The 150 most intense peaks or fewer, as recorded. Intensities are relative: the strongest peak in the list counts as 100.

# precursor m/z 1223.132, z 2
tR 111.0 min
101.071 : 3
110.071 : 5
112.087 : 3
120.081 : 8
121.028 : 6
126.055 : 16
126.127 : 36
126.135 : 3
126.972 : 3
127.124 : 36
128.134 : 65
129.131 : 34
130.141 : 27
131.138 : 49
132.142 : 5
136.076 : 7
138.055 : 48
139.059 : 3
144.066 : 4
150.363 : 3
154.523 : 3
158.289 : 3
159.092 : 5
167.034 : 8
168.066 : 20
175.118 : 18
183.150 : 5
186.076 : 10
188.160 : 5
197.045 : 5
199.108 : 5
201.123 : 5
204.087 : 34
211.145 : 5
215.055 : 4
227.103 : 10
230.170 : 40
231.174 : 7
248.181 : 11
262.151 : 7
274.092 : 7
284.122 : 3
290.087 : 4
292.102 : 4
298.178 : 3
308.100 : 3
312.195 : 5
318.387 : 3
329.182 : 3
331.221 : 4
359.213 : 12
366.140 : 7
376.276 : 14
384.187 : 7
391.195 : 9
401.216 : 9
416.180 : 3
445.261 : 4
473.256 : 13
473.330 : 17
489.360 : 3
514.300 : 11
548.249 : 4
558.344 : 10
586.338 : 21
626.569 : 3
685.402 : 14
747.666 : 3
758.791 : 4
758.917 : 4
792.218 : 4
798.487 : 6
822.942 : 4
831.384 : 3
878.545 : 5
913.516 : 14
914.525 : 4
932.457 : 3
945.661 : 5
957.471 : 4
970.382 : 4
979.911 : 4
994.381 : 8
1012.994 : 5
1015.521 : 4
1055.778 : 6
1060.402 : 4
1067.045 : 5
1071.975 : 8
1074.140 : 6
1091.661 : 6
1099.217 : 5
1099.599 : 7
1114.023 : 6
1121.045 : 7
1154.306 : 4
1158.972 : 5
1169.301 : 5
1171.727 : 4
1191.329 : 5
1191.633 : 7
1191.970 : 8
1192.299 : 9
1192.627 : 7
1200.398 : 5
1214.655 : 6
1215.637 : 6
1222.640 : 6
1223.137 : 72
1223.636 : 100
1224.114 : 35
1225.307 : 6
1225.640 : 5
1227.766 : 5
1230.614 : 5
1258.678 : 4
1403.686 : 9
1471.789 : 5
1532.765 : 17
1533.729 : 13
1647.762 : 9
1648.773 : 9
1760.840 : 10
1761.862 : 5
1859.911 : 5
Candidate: [+229.1629]-ENIVLDEGMLQSLMELPER (confidence 0.99)
PTMs: a TMT 6/10/11-plex tag on the N-terminus; Elemental formula: C102[13C]4H178N25[15N]O35S2; Theoretical neutral mass: 2444.2494 Da; Taxon: Bos taurus; Measured neutral mass: 2444.249 Da; Residues the ladder does not order: L10-Q11, S12-E15, P17-E18
Fragment annotation:
101.07	immonium Q
112.09	immonium R-NH3
126.13	tag reporter
126.14	tag reporter
127.12	tag reporter
128.13	tag reporter
129.13	tag reporter
130.14	tag reporter
131.14	tag reporter
132.14	tag reporter+i
175.12	y1
230.17	tag ion
231.17	tag ion+i
329.18	int. LQS
331.22	a1
359.21	b1
384.19	y3-NH3
401.22	y3
445.26	a2
473.26	b2
514.30	y4
558.34	a3
586.34	b3
685.40	b4
798.49	b5
913.52	b6
914.53	b6+i
957.47	y8-NH3
1099.60	b8
1215.64	y10
1230.61	b9
1403.69	y12
1471.79	b11
1532.77	y13
1647.76	y14
1648.77	y14+i
1760.84	y15
1859.91	y16

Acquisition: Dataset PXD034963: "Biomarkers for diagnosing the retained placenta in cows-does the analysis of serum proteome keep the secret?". This sample is of Bos taurus origin. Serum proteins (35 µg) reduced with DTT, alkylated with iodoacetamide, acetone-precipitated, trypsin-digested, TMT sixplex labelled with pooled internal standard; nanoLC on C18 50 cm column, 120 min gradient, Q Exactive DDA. Sample conditions: material: serum; time: 12-24 h after calving; mixed groups: retained placenta and physiologic puerperium samples plus pooled internal standard. Proteins were proteolysed with trypsin. Acquisition instrument: Q Exactive.